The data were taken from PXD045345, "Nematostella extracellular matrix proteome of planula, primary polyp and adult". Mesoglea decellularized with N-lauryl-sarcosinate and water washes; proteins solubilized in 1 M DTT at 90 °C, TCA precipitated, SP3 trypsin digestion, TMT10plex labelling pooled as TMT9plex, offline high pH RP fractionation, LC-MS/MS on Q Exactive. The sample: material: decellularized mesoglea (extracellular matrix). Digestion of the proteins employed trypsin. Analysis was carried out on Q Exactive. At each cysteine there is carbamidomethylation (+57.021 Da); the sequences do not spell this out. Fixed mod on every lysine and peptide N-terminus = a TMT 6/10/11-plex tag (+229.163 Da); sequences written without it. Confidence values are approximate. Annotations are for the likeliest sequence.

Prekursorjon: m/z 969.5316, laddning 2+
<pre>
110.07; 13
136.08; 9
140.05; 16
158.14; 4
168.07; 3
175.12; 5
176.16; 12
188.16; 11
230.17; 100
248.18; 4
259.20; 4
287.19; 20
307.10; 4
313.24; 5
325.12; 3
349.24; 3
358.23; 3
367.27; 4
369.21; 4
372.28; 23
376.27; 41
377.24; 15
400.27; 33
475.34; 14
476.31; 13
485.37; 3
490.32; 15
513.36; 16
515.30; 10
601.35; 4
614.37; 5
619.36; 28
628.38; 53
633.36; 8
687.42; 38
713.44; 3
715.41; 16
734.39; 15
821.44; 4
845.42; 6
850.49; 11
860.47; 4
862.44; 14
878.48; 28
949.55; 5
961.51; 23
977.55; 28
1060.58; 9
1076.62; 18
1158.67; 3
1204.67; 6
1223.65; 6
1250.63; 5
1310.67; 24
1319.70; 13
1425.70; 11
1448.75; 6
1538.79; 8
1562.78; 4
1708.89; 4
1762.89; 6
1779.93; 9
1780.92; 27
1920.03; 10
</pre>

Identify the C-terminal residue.
K, lysine.

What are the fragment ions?
376.27: y(1) +K
490.32: y(2) +N
619.36: y(3) +E
734.39: y(4) +D
862.44: y(5) +Q
961.51: y(6) +V
1060.58: y(7) +V
1223.65: y(8) +Y
1310.67: y(9) +S
1425.70: y(10) +D
1538.79: y(11) +I
287.19: b(1) +G
400.27: b(2) +I
513.36: b(3) +I
628.38: b(4) +D
715.41: b(5) +S
878.48: b(6) +Y
977.55: b(7) +V
1076.62: b(8) +V
1204.67: b(9) +Q
1319.70: b(10) +D
1448.75: b(11) +E
1562.78: b(12) +N
601.35: y(3)-H2O
845.42: y(5)-NH3
860.47: b(6)-H2O
259.20: a(1)
372.28: a(2)
485.37: a(3)
687.42: a(5)
850.49: a(6)
949.55: a(7)
136.08: Y immonium
230.17: tag ion

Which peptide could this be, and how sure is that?
GIIDSYVVQDENK [99%]

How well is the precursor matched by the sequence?
The expected m/z is 969.5329, making the error -1.3 ppm.

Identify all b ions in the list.
b1, b2, b3, b4, b5, b6, b7, b8, b9, b10, b11 and b12.

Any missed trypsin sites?
Missed sites: 0.